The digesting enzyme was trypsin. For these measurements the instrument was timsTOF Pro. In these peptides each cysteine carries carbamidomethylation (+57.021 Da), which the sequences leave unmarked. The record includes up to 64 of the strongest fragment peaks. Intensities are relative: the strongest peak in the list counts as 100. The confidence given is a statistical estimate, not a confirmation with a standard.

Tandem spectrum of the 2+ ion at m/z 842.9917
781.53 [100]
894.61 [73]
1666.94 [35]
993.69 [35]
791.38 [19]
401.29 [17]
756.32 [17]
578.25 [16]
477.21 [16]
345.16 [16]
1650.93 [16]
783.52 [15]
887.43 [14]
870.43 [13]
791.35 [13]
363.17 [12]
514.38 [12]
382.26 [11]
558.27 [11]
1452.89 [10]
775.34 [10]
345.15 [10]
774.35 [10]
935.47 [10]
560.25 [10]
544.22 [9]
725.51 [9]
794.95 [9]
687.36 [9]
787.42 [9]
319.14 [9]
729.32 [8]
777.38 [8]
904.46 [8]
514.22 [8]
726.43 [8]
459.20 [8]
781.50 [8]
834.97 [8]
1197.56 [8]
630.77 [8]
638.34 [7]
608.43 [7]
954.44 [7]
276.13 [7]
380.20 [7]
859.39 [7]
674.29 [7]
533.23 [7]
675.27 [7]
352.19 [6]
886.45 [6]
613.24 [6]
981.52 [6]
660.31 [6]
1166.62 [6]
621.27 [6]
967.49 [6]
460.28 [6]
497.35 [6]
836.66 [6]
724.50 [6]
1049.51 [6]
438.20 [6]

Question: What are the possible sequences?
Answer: NTFNTNVIGPLLIIR
Certainty: 99%
Lower-ranked matches: -

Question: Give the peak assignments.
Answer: {"y3": 401.29, "y4": 514.38, "y6": 724.50, "y7": 781.53, "y8": 894.61, "y9": 993.69, "y9++": 497.35, "b3": 363.17, "b4": 477.21, "b5": 578.25, "b7": 791.38, "b8": 904.46, "y13-NH3": 1452.89, "y13-H2O++": 726.43, "b3-H2O": 345.15, "b4-H2O": 459.20, "b5-H2O": 560.25, "b6-H2O": 674.29, "b6-NH3": 675.27, "b7-NH3": 774.35, "b8-H2O": 886.45, "b8-NH3": 887.43}

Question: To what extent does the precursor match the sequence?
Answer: The calculated m/z equals 842.9909; accordingly, the error equals +1.0 ppm.